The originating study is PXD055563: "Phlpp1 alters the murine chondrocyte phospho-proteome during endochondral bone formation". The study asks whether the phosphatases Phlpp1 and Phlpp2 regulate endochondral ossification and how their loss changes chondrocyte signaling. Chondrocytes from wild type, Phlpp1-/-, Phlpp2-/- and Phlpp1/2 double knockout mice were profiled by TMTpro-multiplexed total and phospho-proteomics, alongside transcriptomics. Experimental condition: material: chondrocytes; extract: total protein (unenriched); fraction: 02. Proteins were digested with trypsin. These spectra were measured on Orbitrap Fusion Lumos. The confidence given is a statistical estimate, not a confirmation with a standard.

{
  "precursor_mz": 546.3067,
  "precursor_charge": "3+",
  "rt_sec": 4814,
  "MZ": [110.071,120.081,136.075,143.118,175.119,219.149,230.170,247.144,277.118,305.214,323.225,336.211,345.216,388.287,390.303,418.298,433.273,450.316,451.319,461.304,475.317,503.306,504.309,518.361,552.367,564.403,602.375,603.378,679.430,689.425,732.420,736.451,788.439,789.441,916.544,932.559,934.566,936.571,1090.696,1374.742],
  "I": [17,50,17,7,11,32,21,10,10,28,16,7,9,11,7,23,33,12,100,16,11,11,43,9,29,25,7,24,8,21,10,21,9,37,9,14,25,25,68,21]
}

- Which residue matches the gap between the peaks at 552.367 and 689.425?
  That is a gap of 137.058, so it matches histidine (H) (residue mass 137.059).

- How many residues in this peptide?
  A total of 11 residues.

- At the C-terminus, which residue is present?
  Lysine, symbol K.

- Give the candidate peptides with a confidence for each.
  #1 VFELMTNLHTK[TMTpro] (firm)

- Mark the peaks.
  - y1, 451.32
- y2, 552.37
- y3, 689.43
- y3++, 345.22
- y5, 916.54
- b2, 247.14
- y3-H2O++, 336.21
- a2, 219.15
- immonium H, 110.07
- immonium F, 120.08
- intact tag, 305.21

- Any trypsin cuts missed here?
  No site was missed.

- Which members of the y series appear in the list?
  y1, y2, y3 and y5.